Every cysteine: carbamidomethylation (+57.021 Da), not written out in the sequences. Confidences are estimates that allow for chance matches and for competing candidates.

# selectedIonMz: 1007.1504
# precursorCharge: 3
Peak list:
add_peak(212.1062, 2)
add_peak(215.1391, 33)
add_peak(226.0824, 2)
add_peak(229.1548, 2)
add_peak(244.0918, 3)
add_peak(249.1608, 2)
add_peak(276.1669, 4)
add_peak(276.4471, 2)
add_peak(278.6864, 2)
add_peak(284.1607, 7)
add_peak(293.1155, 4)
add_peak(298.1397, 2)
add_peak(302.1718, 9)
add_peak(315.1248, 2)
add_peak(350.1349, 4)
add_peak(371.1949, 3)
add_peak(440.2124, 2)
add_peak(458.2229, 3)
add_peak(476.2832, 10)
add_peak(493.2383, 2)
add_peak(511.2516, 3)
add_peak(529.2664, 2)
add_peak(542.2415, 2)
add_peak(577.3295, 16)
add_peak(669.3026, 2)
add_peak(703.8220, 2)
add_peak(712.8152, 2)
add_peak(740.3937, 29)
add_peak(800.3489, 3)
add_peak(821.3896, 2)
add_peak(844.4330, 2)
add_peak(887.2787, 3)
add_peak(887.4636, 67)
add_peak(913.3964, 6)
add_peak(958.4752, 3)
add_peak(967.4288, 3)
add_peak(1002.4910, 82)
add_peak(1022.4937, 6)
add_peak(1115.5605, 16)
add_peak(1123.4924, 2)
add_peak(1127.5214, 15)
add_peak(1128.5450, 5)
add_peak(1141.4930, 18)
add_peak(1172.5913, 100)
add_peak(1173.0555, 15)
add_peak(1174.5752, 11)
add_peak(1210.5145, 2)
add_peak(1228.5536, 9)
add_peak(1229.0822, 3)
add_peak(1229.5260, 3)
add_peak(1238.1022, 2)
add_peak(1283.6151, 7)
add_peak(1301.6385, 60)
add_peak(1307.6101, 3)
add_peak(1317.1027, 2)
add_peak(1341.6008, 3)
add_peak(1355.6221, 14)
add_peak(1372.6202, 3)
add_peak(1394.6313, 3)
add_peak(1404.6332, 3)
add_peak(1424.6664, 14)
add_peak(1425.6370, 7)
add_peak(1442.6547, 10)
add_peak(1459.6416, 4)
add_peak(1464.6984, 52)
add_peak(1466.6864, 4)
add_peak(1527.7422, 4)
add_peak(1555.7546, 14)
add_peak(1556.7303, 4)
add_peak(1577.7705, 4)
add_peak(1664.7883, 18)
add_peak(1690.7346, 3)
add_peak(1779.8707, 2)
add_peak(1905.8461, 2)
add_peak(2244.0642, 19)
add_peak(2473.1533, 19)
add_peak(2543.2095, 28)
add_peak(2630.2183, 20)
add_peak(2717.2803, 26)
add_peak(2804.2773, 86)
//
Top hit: TLSSSAQTSIEIDSLYEGIDFYTSITR + a sodium ion in place of a proton (+21.982 Da) (site open) [fairly confident]
Protein: Hsp70-like protein (BJF96_g302, A0A2J8E5I6)
Protein's organism: Verticillium dahliae
Measured neutral mass: 3018.429 Da
Ions assigned: y10+ at 1172.5913 | y8+ at 1002.4910 | y7+ at 887.4636 | y11+ at 1301.6385 | y12+ at 1464.6984 | b2+ at 215.1391 | y6+ at 740.3937 | y19+ at 2244.0642 | y21+ at 2473.1533 | y9+ at 1115.5605 | y5+ at 577.3295 | y20++ at 1173.0555 | b11+ at 1127.5214 | b15+ at 1555.7546 | b13+ at 1355.6221 | b14-H2O+ at 1424.6664 | b14+ at 1442.6547 | y4+ at 476.2832 | b3+ at 302.1718 | b3-H2O+ at 284.1607 | y11-H2O+ at 1283.6151 | b14-NH3+ at 1425.6370 | y17++ at 1022.4937 | a15+ at 1527.7422 | internal-YEG at 350.1349 | y2+ at 276.1669 | internal-YE at 293.1155 | y13+ at 1577.7705 | y25-NH3++ at 1394.6313 | y23-NH3++ at 1307.6101 | b10-H2O+ at 958.4752 | b4-H2O+ at 371.1949 | b5-H2O+ at 458.2229 | y15+ at 1779.8707 | b6-H2O+ at 529.2664 | y8-NH3++ at 493.2383

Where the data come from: The sample under study is from Verticillium dahliae JR2. Sample details: strain: JR2; material: mycelium; medium: potato dextrose medium; time: 72 h growth; extract: GFP-Trap affinity pull-down. Proteins were digested with trypsin. Data were collected on Q Exactive HF. Processing: isotope clusters collapsed and converted to charge 1; other peaks left as measured.